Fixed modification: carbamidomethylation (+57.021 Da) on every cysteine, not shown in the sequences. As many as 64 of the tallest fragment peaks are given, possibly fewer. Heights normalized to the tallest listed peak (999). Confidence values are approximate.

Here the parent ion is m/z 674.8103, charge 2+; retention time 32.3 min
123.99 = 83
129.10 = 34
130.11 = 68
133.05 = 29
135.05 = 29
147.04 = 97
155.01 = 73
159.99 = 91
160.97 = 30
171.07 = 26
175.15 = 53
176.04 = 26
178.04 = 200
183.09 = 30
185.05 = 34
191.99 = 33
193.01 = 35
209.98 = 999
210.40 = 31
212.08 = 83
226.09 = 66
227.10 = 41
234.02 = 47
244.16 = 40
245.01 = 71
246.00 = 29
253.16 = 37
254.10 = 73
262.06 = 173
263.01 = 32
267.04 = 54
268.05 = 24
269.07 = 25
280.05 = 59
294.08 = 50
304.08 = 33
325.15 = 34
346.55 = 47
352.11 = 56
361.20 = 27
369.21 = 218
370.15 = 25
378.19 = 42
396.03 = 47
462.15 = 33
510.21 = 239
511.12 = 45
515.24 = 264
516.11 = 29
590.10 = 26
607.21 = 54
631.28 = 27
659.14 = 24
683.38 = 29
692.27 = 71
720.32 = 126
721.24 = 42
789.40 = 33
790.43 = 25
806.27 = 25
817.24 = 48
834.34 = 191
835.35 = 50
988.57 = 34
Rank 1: HEENPINPGVDQ
Reliability: very strong
Could also be: none
PTMs: none; Formula: C56H85N17O22; Monoisotopic mass: 1347.6055 Da; Matched intensity: 37%; Bonds covered: 9 of 11; Observed mass: 1347.606 Da; Termini: one end was not made by the enzyme; Residues whose order the peaks leave open: H1-E2, P8-G9
Fragment assignments: y(5) (515.24), b(4) (510.21), b(7) (834.34), y(2) (262.06), b(6) (720.32), y(1) (147.04), y(2)-NH3 (245.01), a(6) (692.27), y(1)-NH3 (130.11), b(2) (267.04), b(5) (607.21), b(7) isotope (835.35), b(7)-NH3 (817.24), b(3) (396.03), b(4) isotope (511.12), b(3)-H2O (378.19), b(6) isotope (721.24), y(1)-H2O (129.10), y(5) isotope (516.11), y(3) (361.20), b(5)-NH3 (590.10)

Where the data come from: Digestion: trypsin. Fragmentation mode: HCD. Fragment masses are of low resolution, good to about 0.5 m/z.